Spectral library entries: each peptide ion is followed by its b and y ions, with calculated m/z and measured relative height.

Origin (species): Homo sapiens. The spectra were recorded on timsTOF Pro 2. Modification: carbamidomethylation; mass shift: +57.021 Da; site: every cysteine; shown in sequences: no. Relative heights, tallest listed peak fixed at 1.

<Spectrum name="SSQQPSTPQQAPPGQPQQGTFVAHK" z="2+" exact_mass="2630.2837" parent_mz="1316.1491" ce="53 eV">
<m_z>355.209 601.346 716.321 759.415 941.432 1112.585 1297.665 1394.718</m_z>
<rel>0.44 0.88 0.54 0.55 0.37 1.00 0.36 0.59</rel>
<ion>"y3" "y5" "b7" "y7" "b9" "y10" "y12" "y13"</ion>
</Spectrum>

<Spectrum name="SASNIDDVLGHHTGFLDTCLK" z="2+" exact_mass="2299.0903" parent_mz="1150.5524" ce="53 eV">
<m_z>420.228 473.235 521.275 636.302 703.289 896.455 1109.522 1246.581 1328.642 1385.663</m_z>
<rel>0.77 0.73 0.84 0.59 1.00 0.66 0.44 0.32 0.37 0.62</rel>
<ion>"y3" "b5" "y4" "y5" "b7" "y7" "b11" "b12" "y11" "y12"</ion>
</Spectrum>

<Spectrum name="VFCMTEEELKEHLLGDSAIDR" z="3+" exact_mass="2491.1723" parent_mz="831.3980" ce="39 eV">
<m_z>247.144 407.175 474.267 548.791 561.299 676.326 677.360 733.348 733.902 767.339 823.881 846.432 862.944 880.423 897.348 927.466 959.516 977.989 1026.391 1043.510 1096.575 1123.525 1225.617</m_z>
<rel>0.35 0.20 0.35 1.00 0.33 0.35 0.35 0.20 0.39 0.66 0.36 0.44 0.19 0.36 0.15 0.35 0.64 0.31 0.04 0.24 0.31 0.49 0.41</rel>
<ion>"b2" "b3" "y4" "y10^2" "y5" "y6" "y12^2" "y7" "y13^2" "b12^2" "b13^2" "y8" "y15^2" "b14^2" "b7" "y16^2" "y9" "y17^2" "b8" "y18^2" "y10" "y19^2" "y11"</ion>
</Spectrum>

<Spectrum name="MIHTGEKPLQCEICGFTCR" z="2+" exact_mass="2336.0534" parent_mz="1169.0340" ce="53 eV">
<m_z>335.150 382.191 640.287 669.302 797.397 894.450 1202.475 1330.534</m_z>
<rel>1.00 0.44 0.53 0.53 0.54 0.63 0.20 0.27</rel>
<ion>"y2" "b3" "y5" "b6" "b7" "b8" "y9" "y10"</ion>
</Spectrum>

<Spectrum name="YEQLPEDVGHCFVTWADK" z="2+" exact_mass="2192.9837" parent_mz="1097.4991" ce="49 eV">
<m_z>293.113 421.172 519.256 534.256 620.304 719.372 866.441 974.447 1163.530 1220.552 1660.742</m_z>
<rel>0.84 0.77 0.76 0.83 1.00 0.72 0.64 0.65 0.27 0.52 0.35</rel>
<ion>"b2" "b3" "y4" "b4" "y5" "y6" "y7" "b8" "y9" "y10" "y14"</ion>
</Spectrum>